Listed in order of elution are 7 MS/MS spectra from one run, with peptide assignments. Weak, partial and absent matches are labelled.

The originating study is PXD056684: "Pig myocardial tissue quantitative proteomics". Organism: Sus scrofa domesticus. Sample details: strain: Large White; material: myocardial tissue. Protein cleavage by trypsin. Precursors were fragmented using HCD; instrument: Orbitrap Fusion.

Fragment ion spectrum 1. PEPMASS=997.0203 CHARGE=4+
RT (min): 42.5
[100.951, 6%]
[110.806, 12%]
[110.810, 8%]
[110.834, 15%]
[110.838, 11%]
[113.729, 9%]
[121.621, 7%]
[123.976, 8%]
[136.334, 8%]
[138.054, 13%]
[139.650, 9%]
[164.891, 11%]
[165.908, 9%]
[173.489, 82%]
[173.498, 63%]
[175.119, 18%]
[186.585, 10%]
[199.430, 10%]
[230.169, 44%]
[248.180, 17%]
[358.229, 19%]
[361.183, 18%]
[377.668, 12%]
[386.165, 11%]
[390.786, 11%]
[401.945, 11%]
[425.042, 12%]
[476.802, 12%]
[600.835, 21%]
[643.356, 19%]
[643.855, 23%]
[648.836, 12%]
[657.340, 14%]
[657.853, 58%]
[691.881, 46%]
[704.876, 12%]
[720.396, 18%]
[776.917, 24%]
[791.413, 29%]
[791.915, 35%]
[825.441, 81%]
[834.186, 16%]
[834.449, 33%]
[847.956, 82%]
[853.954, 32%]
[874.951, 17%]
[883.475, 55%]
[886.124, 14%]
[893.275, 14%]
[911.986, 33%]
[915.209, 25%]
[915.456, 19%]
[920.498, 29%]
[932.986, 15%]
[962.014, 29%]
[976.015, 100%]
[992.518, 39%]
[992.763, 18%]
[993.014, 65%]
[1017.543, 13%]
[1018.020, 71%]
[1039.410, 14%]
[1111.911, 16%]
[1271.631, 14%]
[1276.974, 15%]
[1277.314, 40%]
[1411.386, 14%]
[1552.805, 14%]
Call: [TMT6plex]-GAP[Oxidation]GEK[TMT6plex]GEGGPP[Oxidation]GIAGQP[Oxidation]GGTGPP[Oxidation]GPP[Oxidation]GP[Oxidation]QGVK[TMT6plex]GER
Reliability: weak
Could also be: [TMT6plex]-GAP[Oxidation]GEK[TMT6plex]GEGGPP[Oxidation]GIAGQP[Oxidation]GGTGPP[Oxidation]GP[Oxidation]P[Oxidation]GPQGVK[TMT6plex]GER, very weak
Measured neutral mass: 3984.052 Da
Ions assigned, taking the likeliest candidate: y1+ 175.119; cleaved tag 230.169; b2+ 358.229; y3+ 361.183; int(P[Oxidation]GGTG) 386.165; b8++ 600.835; y10++ 643.356; y10++ iso1 643.855; b5+ 657.340; b10++ 657.853; y11++ 691.881; y12++ 720.396; y13++ 776.917; b13++ 791.413; b13++ iso1 791.915; y14++ 825.441; b14++ 847.956; y15++ 853.954; b15++ 883.475; b16++ 911.986; y17++ 932.986; b17++ 976.015; prec-H2O++++ 992.518; prec-NH3++++ 992.763; prec-NH3++++ iso1 993.014; y19++ 1018.020

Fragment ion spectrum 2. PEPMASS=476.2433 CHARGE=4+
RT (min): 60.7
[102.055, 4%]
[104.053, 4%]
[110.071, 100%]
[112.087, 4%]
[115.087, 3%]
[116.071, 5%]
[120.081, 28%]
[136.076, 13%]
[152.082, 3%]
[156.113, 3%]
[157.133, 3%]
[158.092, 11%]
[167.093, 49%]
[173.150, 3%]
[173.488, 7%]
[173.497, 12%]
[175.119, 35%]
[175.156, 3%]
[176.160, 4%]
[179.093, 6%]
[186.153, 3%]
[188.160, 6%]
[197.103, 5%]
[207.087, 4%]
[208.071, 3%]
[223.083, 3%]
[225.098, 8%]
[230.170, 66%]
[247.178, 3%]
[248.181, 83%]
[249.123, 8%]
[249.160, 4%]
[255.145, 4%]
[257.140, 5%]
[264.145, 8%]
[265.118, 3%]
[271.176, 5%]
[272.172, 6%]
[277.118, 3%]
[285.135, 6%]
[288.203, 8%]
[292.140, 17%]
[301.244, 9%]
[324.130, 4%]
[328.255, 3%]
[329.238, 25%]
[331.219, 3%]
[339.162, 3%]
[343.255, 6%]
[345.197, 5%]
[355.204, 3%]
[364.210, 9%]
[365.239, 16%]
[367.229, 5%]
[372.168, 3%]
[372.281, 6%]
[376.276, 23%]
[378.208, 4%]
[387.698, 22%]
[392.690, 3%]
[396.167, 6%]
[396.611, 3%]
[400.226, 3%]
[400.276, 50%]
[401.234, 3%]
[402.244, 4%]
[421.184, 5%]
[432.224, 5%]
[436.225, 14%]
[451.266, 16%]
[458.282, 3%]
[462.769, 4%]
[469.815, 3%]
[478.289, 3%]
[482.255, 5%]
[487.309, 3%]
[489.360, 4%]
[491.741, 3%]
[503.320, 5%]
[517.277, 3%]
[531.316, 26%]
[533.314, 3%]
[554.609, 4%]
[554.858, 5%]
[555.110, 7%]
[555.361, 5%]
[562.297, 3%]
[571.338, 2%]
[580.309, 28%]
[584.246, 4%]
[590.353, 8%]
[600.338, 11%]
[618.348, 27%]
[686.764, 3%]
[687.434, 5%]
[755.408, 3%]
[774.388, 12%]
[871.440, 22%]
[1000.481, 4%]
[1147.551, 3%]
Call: [TMT6plex]-VAMSHFEPH[Carbamidomethyl]EYIR
Reliability: moderate
Could also be: n/a
Measured neutral mass: 1900.944 Da
Ions assigned: immonium E 102.055; immonium M 104.053; immonium H 110.071; immonium R-NH3 112.087; immonium F 120.081; immonium Y 136.076; y1-NH3+ 158.092; y1+ 175.119; int(SH-CO) 197.103; int(SH-H2O) 207.087; int(SH) 225.098; cleaved tag 230.170; int(FE-CO) 249.123; int(HF-CO) 257.140; int(PH[Carbamidomethyl]-CO) 264.145; y2-NH3+ 271.176; int(FE) 277.118; int(HF) 285.135; y2+ 288.203; int(PH[Carbamidomethyl]) 292.140; a1+ 301.244; int(H[Carbamidomethyl]E) 324.130; b1+ 329.238; int(SHF) 372.168; a2+ 372.281; b5++ 378.208; y5++ 387.698; b2+ 400.276; int(EPH[Carbamidomethyl]) 421.184; y6++ 436.225; y3+ 451.266; y7-H2O++ 491.741; a3+ 503.320; b3+ 531.316; y4-H2O+ 562.297; y4+ 580.309; int(PH[Carbamidomethyl]EY) 584.246; a4+ 590.353; b4-H2O+ 600.338; b4+ 618.348; b5+ 755.408; y5+ 774.388; y6+ 871.440; y7+ 1000.481; y8+ 1147.551

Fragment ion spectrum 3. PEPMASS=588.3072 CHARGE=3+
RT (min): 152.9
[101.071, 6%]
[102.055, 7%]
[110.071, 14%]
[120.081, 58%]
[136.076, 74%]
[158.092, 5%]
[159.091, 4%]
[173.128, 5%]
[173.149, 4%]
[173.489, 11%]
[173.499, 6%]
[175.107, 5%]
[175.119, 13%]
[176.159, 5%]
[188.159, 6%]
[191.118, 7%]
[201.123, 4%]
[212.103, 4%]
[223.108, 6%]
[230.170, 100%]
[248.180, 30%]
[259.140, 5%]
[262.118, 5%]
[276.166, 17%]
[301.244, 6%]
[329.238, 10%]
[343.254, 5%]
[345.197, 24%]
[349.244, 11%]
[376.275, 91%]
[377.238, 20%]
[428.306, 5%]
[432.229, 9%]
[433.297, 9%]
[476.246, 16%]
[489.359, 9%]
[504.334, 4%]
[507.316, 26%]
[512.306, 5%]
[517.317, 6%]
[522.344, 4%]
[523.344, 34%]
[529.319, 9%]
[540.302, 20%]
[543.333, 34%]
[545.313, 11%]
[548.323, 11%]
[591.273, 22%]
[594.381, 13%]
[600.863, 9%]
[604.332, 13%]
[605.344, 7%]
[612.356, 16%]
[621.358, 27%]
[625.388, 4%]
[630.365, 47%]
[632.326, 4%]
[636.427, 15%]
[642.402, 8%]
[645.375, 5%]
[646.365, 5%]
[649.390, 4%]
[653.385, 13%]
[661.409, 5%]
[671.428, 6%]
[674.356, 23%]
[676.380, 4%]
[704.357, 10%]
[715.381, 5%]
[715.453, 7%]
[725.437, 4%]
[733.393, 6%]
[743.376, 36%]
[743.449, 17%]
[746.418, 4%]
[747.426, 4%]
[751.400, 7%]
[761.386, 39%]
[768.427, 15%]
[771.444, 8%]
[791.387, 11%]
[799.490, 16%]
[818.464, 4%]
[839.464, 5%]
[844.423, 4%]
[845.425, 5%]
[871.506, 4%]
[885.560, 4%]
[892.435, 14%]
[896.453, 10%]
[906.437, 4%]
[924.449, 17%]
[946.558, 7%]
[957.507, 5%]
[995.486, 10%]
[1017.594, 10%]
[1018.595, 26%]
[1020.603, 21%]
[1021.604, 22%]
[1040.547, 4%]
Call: [TMT6plex]-N[Deamidated]SLESYAFNMK[TMT6plex]
Reliability: very strong
Could also be: n/a
Molecular formula: C73[13C]8H125N15[15N]2O24S | Calculated monoisotopic mass: 1761.9013 Da | Bonds covered: 10 of 10 | Measured neutral mass: 1761.900 Da
Ions assigned: immonium E 102.055; immonium F 120.081; immonium Y 136.076; cleaved tag 230.170; b1+ 345.197; y1+ 376.275; b2+ 432.229; y2+ 507.316; a3+ 517.317; b3+ 545.313; y3-NH3+ 604.332; y3+ 621.358; b4+ 674.356; a5+ 733.393; b5-H2O+ 743.376; y4-NH3+ 751.400; b5+ 761.386; y4+ 768.427; y5+ 839.464; a6+ 896.453; b6-H2O+ 906.437; b6+ 924.449; b7+ 995.486

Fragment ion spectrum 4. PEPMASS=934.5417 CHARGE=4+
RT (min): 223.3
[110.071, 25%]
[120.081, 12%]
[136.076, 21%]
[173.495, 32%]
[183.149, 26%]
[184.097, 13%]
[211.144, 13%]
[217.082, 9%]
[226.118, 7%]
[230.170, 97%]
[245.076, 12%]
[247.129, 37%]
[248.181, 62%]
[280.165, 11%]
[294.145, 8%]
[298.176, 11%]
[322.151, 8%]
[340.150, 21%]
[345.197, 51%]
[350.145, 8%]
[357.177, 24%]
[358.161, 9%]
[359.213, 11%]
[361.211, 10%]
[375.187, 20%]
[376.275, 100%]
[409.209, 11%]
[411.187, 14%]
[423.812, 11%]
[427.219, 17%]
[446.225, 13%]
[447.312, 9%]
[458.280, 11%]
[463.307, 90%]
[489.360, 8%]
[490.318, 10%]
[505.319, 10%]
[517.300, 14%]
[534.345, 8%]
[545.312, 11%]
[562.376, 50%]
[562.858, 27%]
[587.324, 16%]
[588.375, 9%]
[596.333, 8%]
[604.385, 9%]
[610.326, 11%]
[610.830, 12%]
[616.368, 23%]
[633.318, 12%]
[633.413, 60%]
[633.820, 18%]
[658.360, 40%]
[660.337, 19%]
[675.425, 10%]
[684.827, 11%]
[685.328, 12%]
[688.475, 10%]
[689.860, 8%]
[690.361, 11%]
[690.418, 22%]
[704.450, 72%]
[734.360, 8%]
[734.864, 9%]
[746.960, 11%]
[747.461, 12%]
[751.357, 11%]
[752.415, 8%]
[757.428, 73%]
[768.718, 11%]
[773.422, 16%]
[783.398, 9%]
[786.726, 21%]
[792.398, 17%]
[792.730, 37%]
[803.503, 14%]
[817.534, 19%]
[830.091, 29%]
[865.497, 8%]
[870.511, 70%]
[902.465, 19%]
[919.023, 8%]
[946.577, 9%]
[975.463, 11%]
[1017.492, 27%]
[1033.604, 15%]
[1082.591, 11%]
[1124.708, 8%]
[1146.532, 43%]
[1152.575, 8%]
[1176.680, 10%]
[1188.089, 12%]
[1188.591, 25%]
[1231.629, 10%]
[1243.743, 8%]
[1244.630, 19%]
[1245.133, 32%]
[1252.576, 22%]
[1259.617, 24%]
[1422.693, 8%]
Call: [TMT6plex]-TK[TMT6plex]PPLEPGTILYEAELSQFAEDIK[TMT6plex]K[TMT6plex] at M+1
Reliability: moderate
Could also be: n/a
Measured neutral mass: 3734.138 Da (M+1 peak)
Ions assigned: immonium F 120.081; immonium Y 136.076; cleaved tag 230.170; y1+ 376.275; y3++ 423.812; b6++ 562.858; b2+ 688.475; b9++ 690.418; b10++ 746.960; b10++ iso1 747.461; b11++ 803.503; y12++ 919.023; b6+ 1124.708

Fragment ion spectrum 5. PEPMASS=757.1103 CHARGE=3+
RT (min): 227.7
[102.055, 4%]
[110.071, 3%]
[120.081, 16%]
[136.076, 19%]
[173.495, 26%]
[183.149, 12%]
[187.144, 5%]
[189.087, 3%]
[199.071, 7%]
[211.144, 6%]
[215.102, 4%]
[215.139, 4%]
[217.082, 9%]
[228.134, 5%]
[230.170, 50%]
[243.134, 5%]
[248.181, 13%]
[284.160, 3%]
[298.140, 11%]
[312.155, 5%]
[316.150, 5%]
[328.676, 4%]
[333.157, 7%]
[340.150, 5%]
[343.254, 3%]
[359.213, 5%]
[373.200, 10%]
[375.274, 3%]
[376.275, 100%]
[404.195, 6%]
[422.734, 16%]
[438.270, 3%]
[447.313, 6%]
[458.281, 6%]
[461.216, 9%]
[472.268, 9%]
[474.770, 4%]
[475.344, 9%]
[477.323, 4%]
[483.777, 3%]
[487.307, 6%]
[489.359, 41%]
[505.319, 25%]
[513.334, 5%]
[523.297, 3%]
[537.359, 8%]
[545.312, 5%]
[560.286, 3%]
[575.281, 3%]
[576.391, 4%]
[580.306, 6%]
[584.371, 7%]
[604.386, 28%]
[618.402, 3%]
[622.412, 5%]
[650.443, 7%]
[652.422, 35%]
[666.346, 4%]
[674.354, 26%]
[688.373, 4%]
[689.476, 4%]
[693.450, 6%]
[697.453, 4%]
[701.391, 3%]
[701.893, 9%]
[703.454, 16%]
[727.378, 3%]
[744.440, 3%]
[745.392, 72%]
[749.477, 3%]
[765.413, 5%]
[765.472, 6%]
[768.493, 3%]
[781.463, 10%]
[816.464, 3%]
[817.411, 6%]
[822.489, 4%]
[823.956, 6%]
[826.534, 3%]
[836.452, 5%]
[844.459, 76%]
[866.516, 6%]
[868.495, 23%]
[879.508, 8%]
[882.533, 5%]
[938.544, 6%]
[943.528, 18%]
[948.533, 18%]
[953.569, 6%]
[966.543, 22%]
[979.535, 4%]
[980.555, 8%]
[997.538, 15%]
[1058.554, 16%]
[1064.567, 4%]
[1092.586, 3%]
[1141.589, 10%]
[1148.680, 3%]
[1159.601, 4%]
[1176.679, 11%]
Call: [TMT6plex]-PPIIDGGSPIINYVVEK[TMT6plex]
Reliability: very strong
Could also be: n/a
Molecular formula: C100[13C]8H175N21[15N]2O29 | Calculated monoisotopic mass: 2268.3135 Da | Bonds covered: 13 of 16 | Measured neutral mass: 2268.309 Da
Ions assigned: immonium E 102.055; immonium Y 136.076; cleaved tag 230.170; y1+ 376.275; int(PIIN) 438.270; y2-H2O+ 487.307; y2+ 505.319; b3+ 537.359; y3+ 604.386; b4+ 650.443; y4+ 703.454; b5+ 765.472; b6+ 822.489; y5+ 866.516; b7+ 879.508; a8+ 938.544; b8-H2O+ 948.533; b8+ 966.543; y6+ 980.555; a10+ 1148.680; b10+ 1176.679

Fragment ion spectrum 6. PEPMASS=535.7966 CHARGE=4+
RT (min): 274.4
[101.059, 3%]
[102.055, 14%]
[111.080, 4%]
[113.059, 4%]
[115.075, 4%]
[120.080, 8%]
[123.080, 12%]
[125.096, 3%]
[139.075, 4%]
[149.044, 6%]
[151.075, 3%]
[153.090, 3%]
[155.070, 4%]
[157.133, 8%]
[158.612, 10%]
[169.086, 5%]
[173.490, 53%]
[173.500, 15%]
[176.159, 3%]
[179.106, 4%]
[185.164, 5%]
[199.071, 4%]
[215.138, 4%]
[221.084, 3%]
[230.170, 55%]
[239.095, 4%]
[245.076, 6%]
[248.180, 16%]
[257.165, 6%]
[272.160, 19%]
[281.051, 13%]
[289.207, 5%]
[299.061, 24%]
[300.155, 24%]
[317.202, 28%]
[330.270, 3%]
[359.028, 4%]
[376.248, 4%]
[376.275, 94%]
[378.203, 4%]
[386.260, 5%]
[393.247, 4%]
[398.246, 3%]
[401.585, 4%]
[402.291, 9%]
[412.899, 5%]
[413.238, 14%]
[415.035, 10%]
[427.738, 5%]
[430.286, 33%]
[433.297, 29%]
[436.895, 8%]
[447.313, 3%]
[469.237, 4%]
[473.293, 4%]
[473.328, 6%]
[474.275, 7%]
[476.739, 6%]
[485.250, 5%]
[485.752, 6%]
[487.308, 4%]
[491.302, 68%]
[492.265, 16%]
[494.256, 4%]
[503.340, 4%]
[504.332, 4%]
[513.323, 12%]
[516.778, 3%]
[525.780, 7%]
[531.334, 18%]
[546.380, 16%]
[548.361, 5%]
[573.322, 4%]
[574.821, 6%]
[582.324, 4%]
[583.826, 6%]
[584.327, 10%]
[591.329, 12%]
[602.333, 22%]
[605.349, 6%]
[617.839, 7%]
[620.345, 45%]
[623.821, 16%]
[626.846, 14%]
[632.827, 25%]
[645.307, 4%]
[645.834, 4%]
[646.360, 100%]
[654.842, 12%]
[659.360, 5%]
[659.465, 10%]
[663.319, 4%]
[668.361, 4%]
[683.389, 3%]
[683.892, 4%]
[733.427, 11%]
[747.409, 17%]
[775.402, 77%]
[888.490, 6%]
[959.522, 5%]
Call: [TMT6plex]-SLTDELALVDVLEDK[TMT6plex] with a sodium ion in place of a proton (+21.982 Da) (unlocalised)
Reliability: strong
Could also be: n/a
Measured neutral mass: 2139.157 Da
Ions assigned: immonium E 102.055; int(LT) 215.138; cleaved tag 230.170; int(DE) 245.076; a1+ 289.207; b1+ 317.202; y1+ 376.275; a2+ 402.291; b2+ 430.286; y2-H2O+ 473.293; y2-NH3+ 474.275; y6-NH3++ 476.739; y2+ 491.302; a3+ 503.340; b3-H2O+ 513.323; y7-H2O++ 525.780; b3+ 531.334; y8-H2O++ 582.324; y8++ 591.329; y3-H2O+ 602.333; y9-H2O++ 617.839; y3+ 620.345; y9++ 626.846; b4+ 646.360; y10++ 683.389; y10++ iso1 683.892; y4+ 733.427; a5+ 747.409; b5+ 775.402; b6+ 888.490; b7+ 959.522

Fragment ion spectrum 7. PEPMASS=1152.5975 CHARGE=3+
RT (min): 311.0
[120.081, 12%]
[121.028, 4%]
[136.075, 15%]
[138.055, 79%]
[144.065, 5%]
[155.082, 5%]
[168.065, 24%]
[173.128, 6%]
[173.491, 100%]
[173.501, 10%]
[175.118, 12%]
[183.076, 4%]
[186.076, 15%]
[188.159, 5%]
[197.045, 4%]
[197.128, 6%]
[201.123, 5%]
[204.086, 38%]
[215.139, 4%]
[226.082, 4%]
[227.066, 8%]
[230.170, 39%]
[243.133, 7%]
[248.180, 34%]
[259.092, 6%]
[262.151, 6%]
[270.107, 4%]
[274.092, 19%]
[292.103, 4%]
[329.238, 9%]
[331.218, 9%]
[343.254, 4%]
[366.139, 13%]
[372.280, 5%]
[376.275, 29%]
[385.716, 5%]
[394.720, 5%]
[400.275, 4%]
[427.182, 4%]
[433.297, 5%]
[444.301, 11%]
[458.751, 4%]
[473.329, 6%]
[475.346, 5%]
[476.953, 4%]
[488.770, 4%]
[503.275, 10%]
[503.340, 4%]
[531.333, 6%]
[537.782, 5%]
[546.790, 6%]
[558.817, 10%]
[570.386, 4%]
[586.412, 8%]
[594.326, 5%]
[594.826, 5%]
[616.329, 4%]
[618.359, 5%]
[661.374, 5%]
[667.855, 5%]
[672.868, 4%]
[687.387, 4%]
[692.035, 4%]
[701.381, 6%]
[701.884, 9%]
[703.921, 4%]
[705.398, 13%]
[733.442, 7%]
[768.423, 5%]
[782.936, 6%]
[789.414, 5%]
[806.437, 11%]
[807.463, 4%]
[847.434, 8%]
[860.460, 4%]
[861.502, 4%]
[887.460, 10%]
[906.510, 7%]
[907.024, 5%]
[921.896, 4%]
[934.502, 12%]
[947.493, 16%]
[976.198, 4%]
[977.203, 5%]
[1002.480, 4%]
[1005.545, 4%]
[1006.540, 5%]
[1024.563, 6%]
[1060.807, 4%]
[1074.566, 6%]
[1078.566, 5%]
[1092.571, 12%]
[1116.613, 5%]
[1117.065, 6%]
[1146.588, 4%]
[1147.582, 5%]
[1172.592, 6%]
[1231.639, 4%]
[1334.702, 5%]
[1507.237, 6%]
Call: [TMT6plex]-TLSSSTQASIEIDSLYEGIDFYTSITRAR at M+2
Reliability: strong
Could also be: n/a
Molecular formula: C148[13C]4H242N37[15N]O53 | Calculated monoisotopic mass: 3452.7514 Da | Bonds covered: 11 of 28 | Measured neutral mass: 3454.771 Da (M+2 peak)
Ions assigned: immonium F 120.081; immonium Y 136.075; y1+ 175.118; cleaved tag 230.170; b1+ 331.218; b2+ 444.301; a3+ 503.340; b3+ 531.333; b4+ 618.359; b5-H2O+ 687.387; b5+ 705.398; b6+ 806.437; a7+ 906.510; b7+ 934.502; b8+ 1005.545; b8+ iso1 1006.540; b9-H2O+ 1074.566; b9+ 1092.571; y20-H2O++ 1172.592; b11+ 1334.702